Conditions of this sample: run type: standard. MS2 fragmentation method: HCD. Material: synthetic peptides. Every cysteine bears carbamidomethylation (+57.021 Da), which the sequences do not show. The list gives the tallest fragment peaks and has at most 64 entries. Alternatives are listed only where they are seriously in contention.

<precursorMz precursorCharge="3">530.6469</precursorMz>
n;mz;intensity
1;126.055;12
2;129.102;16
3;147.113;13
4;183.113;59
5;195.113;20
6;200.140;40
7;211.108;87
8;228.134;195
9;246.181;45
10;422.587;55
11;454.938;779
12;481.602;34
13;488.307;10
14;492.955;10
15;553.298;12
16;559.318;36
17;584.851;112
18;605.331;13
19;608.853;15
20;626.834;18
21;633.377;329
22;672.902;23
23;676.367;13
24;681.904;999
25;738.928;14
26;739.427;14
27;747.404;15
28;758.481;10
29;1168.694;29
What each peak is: y1 at 147.11, y2 at 246.18, y4 at 488.31, y7 at 758.48, y11 at 1168.69, y11 2+ at 584.85, y12 2+ at 633.38, y12 3+ at 422.59, y13 2+ at 681.90, y13 3+ at 454.94, y14 2+ at 738.93, y14 3+ at 492.96, b2 at 228.13, y1-H2O at 129.10, y13-H2O 2+ at 672.90, b2-NH3 at 211.11, a2 at 200.14, int(PP) at 195.11, int(PEALAA) at 553.30, int(PPPEAL) at 605.33, y14 2+ M+1 at 739.43
Call: LNPPPEALAAKLEVK
Est. probability: 0.99
Competing matches: none
Molecular formula: C73H124N18O21 | Monoisotopic mass: 1588.9188 Da | Error: +0.0 ppm | Share of listed intensity explained: 93% | Bonds covered: 8 of 14 | Measured neutral mass: 1588.919 Da | Residues the ladder does not order: P5-L8, A9-K11, L12-E13